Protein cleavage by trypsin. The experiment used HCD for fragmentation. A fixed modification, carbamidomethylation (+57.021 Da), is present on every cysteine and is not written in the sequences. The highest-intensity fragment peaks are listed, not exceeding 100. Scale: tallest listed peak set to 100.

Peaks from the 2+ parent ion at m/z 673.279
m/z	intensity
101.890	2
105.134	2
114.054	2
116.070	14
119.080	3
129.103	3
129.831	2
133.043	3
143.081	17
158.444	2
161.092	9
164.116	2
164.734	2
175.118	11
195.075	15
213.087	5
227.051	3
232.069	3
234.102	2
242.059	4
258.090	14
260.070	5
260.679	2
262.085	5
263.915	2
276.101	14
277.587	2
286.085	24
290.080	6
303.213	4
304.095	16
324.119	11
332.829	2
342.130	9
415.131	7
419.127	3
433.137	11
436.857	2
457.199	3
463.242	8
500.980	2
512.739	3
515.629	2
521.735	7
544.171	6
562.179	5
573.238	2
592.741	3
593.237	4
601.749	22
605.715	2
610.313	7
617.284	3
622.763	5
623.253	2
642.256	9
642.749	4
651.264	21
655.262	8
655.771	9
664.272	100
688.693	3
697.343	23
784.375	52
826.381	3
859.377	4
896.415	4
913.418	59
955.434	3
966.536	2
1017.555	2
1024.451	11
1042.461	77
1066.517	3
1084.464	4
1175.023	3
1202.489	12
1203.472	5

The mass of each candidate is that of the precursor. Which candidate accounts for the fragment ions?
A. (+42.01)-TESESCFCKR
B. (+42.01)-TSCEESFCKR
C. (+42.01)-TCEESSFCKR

C
Compare the matched b and y ions: 6 for A, 9 for B and 14 for C.

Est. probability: 99%
Explained peaks:
a1	116.070
imm(C(cam))	133.043
y1	175.118
int. CE-CO	262.085
a2	276.101
b2-H2O	286.085
int. CE	290.080
y2	303.213
b2	304.095
b3-H2O	415.131
b3	433.137
y3	463.242
y8²⁺	521.735
b4-H2O	544.171
b4	562.179
y9-H2O²⁺	592.741
y9-NH3²⁺	593.237
y9²⁺	601.749
y4	610.313
precursor-H2O²⁺	664.272
y5	697.343
y6	784.375
y7	913.418
y8-H2O	1024.451
y8	1042.461
y9	1202.489